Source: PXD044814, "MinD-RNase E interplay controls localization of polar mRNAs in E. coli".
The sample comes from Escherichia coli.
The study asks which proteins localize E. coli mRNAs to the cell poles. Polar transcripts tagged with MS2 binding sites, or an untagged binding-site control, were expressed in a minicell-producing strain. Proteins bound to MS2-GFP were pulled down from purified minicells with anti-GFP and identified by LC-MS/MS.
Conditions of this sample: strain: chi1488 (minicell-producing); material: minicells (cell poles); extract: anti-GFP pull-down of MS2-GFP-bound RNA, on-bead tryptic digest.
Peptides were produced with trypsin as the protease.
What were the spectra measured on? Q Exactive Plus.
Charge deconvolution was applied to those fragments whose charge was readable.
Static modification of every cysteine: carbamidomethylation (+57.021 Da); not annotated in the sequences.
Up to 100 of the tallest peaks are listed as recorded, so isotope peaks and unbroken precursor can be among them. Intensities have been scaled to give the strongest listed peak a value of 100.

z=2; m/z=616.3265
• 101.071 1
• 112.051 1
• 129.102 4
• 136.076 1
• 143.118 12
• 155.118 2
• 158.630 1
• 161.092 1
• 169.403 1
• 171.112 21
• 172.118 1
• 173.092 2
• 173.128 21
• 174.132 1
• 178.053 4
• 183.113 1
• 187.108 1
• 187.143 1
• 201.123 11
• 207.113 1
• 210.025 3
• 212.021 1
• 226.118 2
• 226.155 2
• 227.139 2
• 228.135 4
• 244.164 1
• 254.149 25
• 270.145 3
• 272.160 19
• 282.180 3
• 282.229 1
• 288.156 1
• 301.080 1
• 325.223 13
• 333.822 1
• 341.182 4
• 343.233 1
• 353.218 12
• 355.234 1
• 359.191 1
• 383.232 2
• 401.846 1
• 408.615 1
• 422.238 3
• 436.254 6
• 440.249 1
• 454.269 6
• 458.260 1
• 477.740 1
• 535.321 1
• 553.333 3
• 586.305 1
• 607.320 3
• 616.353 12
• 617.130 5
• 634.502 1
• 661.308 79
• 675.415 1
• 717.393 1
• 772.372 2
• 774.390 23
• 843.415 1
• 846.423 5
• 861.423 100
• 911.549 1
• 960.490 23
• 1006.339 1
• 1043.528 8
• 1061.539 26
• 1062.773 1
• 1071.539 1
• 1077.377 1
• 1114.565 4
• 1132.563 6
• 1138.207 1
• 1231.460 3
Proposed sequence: VATVSLPRSCAA
Match probability: 99%
Modified residues: only the fixed ones; Monoisotopic mass: 1230.6391 Da; Precursor error: -0.5 ppm; Share of listed intensity explained: 78%; Cleavages seen: 6 of 11; Protein: Trypsin (P00761); Organism: Sus scrofa; Neutral mass: 1230.638 Da; Cleavage: one end was not made by the enzyme
Annotation: 143.118 a2, 161.092 y2, 171.112 b2, 172.118 b2 isotope, 173.092 internal AT, 173.128 internal TV-CO, 174.132 internal TV-CO isotope, 183.113 internal TV-H2O, 187.108 internal VS, 201.123 internal TV, 244.164 a3, 254.149 b3-H2O, 270.145 internal TVS-H2O, 272.160 b3, 288.156 internal TVS, 353.218 b4-H2O, 359.191 internal ATVS, 440.249 b5-H2O, 458.260 b5, 553.333 b6-H2O, 607.320 precursor-H2O 2+, 661.308 y6, 774.390 y7, 843.415 y8-H2O, 861.423 y8, 960.490 y9, 1043.528 y10-H2O, 1061.539 y10, 1114.565 y11-H2O